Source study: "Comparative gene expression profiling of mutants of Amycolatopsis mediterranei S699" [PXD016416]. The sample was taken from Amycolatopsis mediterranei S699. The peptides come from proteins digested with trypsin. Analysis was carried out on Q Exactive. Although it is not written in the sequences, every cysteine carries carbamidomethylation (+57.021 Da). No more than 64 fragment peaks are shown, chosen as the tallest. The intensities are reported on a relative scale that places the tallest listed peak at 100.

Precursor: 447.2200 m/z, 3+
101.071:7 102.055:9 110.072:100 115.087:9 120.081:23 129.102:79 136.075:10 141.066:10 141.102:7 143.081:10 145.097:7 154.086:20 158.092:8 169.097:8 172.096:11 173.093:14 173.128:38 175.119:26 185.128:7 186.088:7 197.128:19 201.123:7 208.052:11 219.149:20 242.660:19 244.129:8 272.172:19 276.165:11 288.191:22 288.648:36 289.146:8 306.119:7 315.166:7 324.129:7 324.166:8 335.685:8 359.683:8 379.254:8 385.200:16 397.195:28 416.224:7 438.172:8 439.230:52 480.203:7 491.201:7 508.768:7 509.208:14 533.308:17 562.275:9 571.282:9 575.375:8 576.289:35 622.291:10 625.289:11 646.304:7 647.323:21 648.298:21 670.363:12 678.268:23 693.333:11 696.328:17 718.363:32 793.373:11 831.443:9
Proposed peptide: ADHNALAAHYTR (99%)
Mods: none | Monoisotopic mass: 1338.6429 Da | Bond coverage: 10 of 11 | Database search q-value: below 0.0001 | Organism: Amycolatopsis mediterranei | Precursor neutral mass: 1338.638 Da
Explained peaks: 110.072 [Imm-H], 115.087 [internal-AA-CO], 136.075 [Imm-Y], 143.081 [internal-AA], 158.092 [y1-NH3], 175.119 [y1], 185.128 [internal-AL], 186.088 [internal-NA], 276.165 [y2], 288.648 [y4²⁺], 306.119 [b3-H2O], 315.166 [y5-H2O²⁺], 324.129 [b3], 324.166 [y5²⁺], 359.683 [y6²⁺], 385.200 [y10³⁺], 416.224 [y7²⁺], 438.172 [b4], 439.230 [y3], 491.201 [b5-H2O], 508.768 [y9²⁺], 509.208 [b5], 576.289 [y4], 622.291 [b6], 647.323 [y5], 693.333 [b7], 718.363 [y6], 831.443 [y7]